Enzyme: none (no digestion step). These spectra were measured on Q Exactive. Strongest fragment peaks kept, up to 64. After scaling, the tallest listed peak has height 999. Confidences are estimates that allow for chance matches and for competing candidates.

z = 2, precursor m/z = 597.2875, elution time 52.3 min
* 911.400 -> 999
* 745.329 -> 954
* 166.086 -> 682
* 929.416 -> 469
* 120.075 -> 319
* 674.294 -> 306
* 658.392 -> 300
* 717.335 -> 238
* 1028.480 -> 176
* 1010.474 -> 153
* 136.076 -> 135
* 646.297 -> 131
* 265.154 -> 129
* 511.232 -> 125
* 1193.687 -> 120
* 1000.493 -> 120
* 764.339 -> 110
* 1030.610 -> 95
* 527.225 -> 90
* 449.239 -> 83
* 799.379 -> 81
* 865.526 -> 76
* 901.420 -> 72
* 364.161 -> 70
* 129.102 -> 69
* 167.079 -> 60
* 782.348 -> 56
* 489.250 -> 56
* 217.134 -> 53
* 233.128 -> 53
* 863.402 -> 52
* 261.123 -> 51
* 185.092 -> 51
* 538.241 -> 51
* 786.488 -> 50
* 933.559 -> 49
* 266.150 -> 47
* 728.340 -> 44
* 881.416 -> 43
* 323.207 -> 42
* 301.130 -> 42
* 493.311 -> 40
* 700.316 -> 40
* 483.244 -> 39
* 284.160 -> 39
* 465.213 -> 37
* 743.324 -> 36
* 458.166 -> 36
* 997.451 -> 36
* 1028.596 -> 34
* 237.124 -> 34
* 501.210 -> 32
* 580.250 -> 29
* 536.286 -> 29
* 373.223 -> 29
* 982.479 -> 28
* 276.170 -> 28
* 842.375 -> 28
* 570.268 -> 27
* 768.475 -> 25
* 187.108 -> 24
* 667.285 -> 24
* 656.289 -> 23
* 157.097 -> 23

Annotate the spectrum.
166.086 [y1 +F]; 265.154 [y2 +V]; 449.239 [y4 +PS]; 511.232 [b4]; 674.294 [b5 +Y]; 745.329 [b6 +A]; 842.375 [b7 +P]; 929.416 [b8 +S]; 465.213 [b8(2+)]; 1028.480 [b9 +V]; 656.289 [b5-H2O]; 364.161 [b6-H2O(2+)]; 911.400 [b8-H2O]; 1010.474 [b9-H2O]; 217.134 [a2]; 646.297 [a5]; 717.335 [a6]; 901.420 [a8]; 1000.493 [a9]; 157.097 [internal PS-CO]; 167.079 [internal PS-H2O]; 185.092 [internal PS]; 187.108 [internal SV]; 266.150 [internal PSV-H2O]; 284.160 [internal PSV]; 301.130 [internal HY]; 501.210 [internal EHYA]; 527.225 [internal PEHY]; 136.076 [Y immonium]

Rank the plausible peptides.
FPEHYAPSVF, near certain, 99%

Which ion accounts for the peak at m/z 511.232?
Ion b4 is the peak at m/z 511.232: the first 4 residues (FPEH), charge 1+.